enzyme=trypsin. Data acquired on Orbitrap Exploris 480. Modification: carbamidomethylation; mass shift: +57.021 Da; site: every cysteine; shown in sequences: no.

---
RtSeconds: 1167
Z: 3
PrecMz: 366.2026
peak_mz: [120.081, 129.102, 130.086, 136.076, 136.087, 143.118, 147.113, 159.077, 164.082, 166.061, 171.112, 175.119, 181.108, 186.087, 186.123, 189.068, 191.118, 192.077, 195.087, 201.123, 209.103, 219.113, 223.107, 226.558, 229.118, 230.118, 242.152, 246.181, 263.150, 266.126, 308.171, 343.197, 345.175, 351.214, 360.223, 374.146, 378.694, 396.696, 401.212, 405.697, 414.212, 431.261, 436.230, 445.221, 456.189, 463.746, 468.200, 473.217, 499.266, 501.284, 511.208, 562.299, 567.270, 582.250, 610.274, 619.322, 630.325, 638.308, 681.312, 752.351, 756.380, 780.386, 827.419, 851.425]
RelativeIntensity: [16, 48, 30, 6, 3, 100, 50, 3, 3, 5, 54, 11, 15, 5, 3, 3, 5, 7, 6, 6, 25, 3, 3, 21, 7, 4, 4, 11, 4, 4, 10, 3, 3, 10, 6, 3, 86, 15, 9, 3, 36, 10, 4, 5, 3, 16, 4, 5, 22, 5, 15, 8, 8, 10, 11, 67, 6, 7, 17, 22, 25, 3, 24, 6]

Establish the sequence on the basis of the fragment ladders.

The precursor sits at m/z 366.2026 with charge 3+, so the neutral mass is 1095.586 Da.

The y series is read from the C-terminus and starts from water plus a proton (19.018):
y1 147.113: +128.095 = K
y2 246.181: +99.068 = V
y3 360.223: +114.042 = N
y4 431.261: +71.038 = A
y5 562.299: +131.038 = M
y6 619.322: +57.023 = G
y7 756.380: +137.058 = H
y8 827.419: +71.039 = A
From the final y ion to the whole peptide (MH+): 269.17 = a gap, perhaps L/I + R

b ladder from the N-terminus, baseline proton = 1.007:
b2 171.112: +170.105 = a gap, perhaps A + V, or G + L/I
b 851.425: +680.313 = a stretch of undetermined residues
Last b -> MH+ - H2O (whole peptide): 227.16 = a gap, perhaps A + R, or K + V

Given the precursor mass, the b ion at 171.112 and the y ion at 827.419 break bonds that are 99.07 apart: V

Result: <170.105>VAHGMANVK, incomplete where a mass is shown.

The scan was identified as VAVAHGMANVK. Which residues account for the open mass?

170.105 = VA (calculated 170.106)
Whole peptide: calculated 1095.586 Da, measured 1095.586.

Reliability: very high, 99%
Fragment assignments: y1 147.113, y2 246.181, y3 360.223, y4 431.261, y5 562.299, y6 619.322, y7 756.380, y7 2+ 378.694, y8 827.419, y8 2+ 414.212, y9 2+ 463.746, y10 2+ 499.266, b2 171.112, b9 851.425, y1-H2O 129.102, y1-NH3 130.086, y3-NH3 343.197, y8-NH3 2+ 405.697, a2 143.118, int. AH-CO 181.108, int. AN 186.087, int. GM 189.068, int. HG 195.087, int. AH 209.103, int. AVA 242.152, int. AHG 266.126, int. VAH 308.171, int. GMAN 374.146